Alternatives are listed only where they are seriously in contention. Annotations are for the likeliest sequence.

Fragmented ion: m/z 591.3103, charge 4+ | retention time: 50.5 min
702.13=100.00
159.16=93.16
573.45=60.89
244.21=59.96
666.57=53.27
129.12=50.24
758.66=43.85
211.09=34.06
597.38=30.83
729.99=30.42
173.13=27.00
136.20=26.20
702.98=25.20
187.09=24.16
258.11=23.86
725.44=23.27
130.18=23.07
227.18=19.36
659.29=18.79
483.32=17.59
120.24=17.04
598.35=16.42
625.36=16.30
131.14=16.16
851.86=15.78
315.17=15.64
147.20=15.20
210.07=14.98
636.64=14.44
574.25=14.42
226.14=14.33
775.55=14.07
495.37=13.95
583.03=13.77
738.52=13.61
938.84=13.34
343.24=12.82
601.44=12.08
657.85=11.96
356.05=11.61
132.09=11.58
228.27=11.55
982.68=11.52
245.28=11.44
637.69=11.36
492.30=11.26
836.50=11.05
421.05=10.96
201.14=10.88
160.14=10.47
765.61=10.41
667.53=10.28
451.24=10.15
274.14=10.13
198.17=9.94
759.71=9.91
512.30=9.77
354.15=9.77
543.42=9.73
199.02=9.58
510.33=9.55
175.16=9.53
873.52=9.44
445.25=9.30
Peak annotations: {"147.20": "y1+", "244.21": "y2+", "315.17": "y3+", "597.38": "y6+", "725.44": "y7+", "982.68": "y9+", "573.45": "y10++", "666.57": "y11++", "702.13": "y12++", "758.66": "y13++", "851.86": "y14++", "938.84": "y16++", "129.12": "y1-H2O+", "226.14": "y2-H2O+", "227.18": "y2-NH3+", "483.32": "y5-NH3+", "836.50": "y8-NH3+", "136.20": "Y immonium", "159.16": "W immonium"}
Peptide call: ASQSISSWLAWYQ(+0.98)QKPGKAPK
Probability: 0.50
Runners-up: ASQSISSWLAWYQQ(+0.98)KPGKAPK (confidence 0.45)
Protein match: Immunoglobulin kappa variable 1-5 (IGKV1-5, P01602)
Precursor neutral mass: 2361.212 Da

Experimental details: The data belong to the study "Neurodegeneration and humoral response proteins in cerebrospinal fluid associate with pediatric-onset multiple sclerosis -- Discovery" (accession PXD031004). This one is from Homo sapiens. Sample conditions: material: cerebrospinal fluid; time: first demyelinating attack. Digestion was done with trypsin. Instrument = Orbitrap Fusion. Fragment m/z values are accurate only to about 0.5.